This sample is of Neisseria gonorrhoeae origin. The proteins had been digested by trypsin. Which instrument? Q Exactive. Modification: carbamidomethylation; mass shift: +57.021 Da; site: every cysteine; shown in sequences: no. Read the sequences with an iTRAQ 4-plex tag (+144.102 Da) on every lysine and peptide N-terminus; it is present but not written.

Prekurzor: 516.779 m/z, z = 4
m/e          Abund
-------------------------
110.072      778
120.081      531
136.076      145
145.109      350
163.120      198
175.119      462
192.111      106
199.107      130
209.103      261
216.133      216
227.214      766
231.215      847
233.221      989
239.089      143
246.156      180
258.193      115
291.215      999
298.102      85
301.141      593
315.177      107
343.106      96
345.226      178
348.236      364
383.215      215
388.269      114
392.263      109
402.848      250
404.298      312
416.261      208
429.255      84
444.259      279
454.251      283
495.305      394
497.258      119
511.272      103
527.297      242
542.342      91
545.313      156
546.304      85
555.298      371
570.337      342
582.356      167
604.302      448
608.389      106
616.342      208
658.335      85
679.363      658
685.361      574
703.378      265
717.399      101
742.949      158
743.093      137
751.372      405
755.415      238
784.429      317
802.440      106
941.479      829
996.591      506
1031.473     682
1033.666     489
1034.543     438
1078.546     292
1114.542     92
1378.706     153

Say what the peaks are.
175.119 (y1 +R), 246.156 (y2 +A), 383.215 (y3 +H), 192.111 (y3 2+), 454.251 (y4 +A), 555.298 (y5 +T), 755.415 (y7 +SL), 941.479 (y9 +GE), 1078.546 (y10 +H), 258.193 (b1 +L), 444.259 (b3 +GE), 616.342 (b5 +TA), 703.378 (b6 +S), 802.440 (b7 +V), 527.297 (b4-H2O), 685.361 (b6-H2O), 784.429 (b7-H2O), 1378.706 (b13-H2O), 416.261 (a3), 110.072 (immonium H), 145.109 (tag ion)

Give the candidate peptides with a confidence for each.
LGETASVLAHGESLTAHAR
Probability correct: 0.99

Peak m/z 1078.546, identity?
The ion y10 gives the peak at m/z 1078.546; it corresponds to the last 10 residues (HGESLTAHAR), charge 1+.